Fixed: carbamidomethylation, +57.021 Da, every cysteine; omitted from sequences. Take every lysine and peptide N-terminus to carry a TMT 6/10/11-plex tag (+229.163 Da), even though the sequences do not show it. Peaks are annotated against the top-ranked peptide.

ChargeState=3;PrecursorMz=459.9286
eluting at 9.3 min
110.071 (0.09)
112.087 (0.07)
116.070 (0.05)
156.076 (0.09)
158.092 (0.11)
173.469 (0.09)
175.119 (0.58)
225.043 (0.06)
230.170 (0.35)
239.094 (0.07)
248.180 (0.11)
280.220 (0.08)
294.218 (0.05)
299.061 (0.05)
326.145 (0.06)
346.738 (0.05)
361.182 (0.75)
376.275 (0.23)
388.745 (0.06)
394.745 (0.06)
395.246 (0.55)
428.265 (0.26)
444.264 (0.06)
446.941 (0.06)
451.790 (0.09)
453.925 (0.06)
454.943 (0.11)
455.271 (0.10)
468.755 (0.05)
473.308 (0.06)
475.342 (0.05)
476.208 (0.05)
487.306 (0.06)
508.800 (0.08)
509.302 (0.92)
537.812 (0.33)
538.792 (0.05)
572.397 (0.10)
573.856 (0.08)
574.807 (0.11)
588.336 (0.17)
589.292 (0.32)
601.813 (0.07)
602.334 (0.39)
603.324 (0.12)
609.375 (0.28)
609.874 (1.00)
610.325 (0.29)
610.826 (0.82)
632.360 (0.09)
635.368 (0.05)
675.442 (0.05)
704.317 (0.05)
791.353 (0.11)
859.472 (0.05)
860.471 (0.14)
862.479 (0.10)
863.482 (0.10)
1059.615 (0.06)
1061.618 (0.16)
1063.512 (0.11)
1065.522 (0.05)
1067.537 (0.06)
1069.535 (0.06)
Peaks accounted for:
m/z 112.087: Imm-R-NH3
m/z 158.092: y1-NH3
m/z 175.119: y1
m/z 230.170: intact tag
m/z 294.218: b1^2
m/z 361.182: y3
m/z 395.246: b3^2
m/z 451.790: b4^2
m/z 453.925: precursor-H2O^3
m/z 476.208: y4
m/z 509.302: b5^2
m/z 537.812: b6^2
m/z 589.292: y5
m/z 602.334: b7^2
m/z 704.317: y6
m/z 791.353: y7
Assignment: KSDLDGER
Confidence: very strong
PTMs: only the fixed ones; Molecular formula: C52[13C]8H102N14[15N]2O20; Calculated mass: 1376.7665 Da; Precursor error: -1.9 ppm; Cleavages seen: 7 of 7; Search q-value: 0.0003; From protein: Uncharacterized protein (CTHT_0058440, G0SCU3); Protein's organism: Chaetomium thermophilum; Neutral mass: 1376.764 Da; Stretches of unproven order: none

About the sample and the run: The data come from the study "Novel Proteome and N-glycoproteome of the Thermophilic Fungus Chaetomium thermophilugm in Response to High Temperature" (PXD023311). The biological material was derived from Thermochaetoides thermophila. The sample: strain: CGMCC 3.17990; material: mycelium; medium: CCM medium; time: 3 days growth; temperature: 30, 50 and 55 °C mixed in one TMT set; fraction: 7. Digestion: trypsin. The spectra come from Q Exactive Plus, and fragmentation was by HCD.